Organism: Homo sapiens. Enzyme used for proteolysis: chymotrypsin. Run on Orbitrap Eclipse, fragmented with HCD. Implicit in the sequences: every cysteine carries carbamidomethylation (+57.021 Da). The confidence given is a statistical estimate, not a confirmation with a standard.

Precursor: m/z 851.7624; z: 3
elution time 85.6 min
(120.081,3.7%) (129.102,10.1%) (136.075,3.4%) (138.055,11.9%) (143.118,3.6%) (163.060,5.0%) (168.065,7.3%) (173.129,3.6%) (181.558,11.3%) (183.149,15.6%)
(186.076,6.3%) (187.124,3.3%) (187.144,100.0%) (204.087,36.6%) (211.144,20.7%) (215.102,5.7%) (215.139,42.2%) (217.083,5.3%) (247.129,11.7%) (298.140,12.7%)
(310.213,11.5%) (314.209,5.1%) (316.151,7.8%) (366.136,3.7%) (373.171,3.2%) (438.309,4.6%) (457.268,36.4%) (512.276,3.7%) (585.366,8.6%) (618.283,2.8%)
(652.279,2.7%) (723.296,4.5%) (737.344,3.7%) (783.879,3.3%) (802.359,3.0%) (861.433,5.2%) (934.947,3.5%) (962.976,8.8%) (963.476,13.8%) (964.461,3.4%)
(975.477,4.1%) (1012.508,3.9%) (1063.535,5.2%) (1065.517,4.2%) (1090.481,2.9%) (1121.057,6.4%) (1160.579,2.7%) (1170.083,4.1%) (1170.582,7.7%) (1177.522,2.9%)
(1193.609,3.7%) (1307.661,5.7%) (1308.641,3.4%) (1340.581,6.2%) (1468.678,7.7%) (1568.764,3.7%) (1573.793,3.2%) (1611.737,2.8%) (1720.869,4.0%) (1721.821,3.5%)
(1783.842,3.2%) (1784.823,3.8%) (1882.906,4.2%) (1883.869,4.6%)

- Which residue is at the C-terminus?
  E, that is, glutamate.

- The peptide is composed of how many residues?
  23 residues long.

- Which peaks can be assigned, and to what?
  y2 +VE at 247.13, y4 +PI at 457.27, y5 +K at 585.37, y9 at 1065.52, y10 +K at 1193.61, y11 +N at 1307.66, y15 at 1720.87, y17 2+ +GF at 962.98, y18 2+ +V at 1012.51, y21 2+ +VDT at 1170.08, b2 +TI at 215.14, b3 +V at 314.21, b5-H2O at 512.28, a2 at 187.14, internal PI-CO at 183.15, internal PI at 211.14, internal VD at 215.10, internal DT at 217.08, internal VDT-H2O at 298.14, internal PIV at 310.21, internal VDT at 316.15, internal DTVG at 373.17, internal KPIV at 438.31, F immonium at 120.08, Y immonium at 136.08, y17 2+ 13C at 963.48, y21 2+ 13C at 1170.58

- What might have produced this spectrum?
  1. TIVDTVGFGDQINKDDSYKPIVE	very high